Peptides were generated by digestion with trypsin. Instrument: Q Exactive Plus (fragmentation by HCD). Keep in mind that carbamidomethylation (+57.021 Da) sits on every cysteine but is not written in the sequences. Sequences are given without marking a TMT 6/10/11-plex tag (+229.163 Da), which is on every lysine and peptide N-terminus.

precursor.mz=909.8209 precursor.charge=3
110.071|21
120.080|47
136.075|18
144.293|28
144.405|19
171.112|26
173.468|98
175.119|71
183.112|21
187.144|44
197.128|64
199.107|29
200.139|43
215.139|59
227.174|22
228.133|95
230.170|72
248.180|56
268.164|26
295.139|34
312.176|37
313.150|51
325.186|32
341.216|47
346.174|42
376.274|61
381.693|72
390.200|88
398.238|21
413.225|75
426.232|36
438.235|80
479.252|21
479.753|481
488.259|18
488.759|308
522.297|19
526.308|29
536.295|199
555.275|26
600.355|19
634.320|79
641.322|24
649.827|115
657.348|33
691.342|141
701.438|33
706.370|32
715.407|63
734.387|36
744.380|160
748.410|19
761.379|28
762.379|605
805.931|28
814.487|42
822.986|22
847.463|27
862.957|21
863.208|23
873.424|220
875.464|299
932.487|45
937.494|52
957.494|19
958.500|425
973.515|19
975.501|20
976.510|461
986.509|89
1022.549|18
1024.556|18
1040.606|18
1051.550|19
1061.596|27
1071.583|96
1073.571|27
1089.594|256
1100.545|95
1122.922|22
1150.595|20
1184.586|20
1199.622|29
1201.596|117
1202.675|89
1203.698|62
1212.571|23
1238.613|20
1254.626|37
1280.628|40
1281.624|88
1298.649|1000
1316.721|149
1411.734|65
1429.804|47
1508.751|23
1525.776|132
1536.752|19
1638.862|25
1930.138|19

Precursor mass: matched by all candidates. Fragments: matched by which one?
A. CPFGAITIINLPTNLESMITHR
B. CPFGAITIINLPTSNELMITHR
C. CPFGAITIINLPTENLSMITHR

The answer is A, CPFGAITIINLPTNLESMITHR. Matched fragment ions of the b and y series: 26 for A, 23 for B and 24 for C.

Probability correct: 99%
Annotated peaks: imm. H at 110.071, imm. F at 120.080, int(PT-CO) at 171.112, y1 at 175.119, int(IT-CO) at 187.144, int(IT-H2O) at 197.128, int(PT) at 199.107, int(IN-CO) at 200.139, int(IT) at 215.139, int(II) at 227.174, int(IN) at 228.133, intact tag at 230.170, int(PTN-H2O) at 295.139, y2 at 312.176, int(PTN) at 313.150, int(NLP) at 325.186, int(IIN) at 341.216, b1 at 390.200, y3 at 413.225, int(NLPT) at 426.232, y4 at 526.308, int(PTNLE) at 555.275, b3 at 634.320, y11²⁺ at 649.827, y5 at 657.348, b4 at 691.342, y12²⁺ at 706.370, a5 at 734.387, y6 at 744.380, b5 at 762.379, a6 at 847.463, y7 at 873.424, b6 at 875.464, b7-H2O at 958.500, b7 at 976.510, y8 at 986.509, a8 at 1061.596, b8-H2O at 1071.583, b8 at 1089.594, y9 at 1100.545, y10 at 1201.596, b9 at 1202.675, y11-H2O at 1280.628, y11-NH3 at 1281.624, y11 at 1298.649, b10 at 1316.721, y12 at 1411.734, b11 at 1429.804, y13-NH3 at 1508.751, y13 at 1525.776, y14 at 1638.862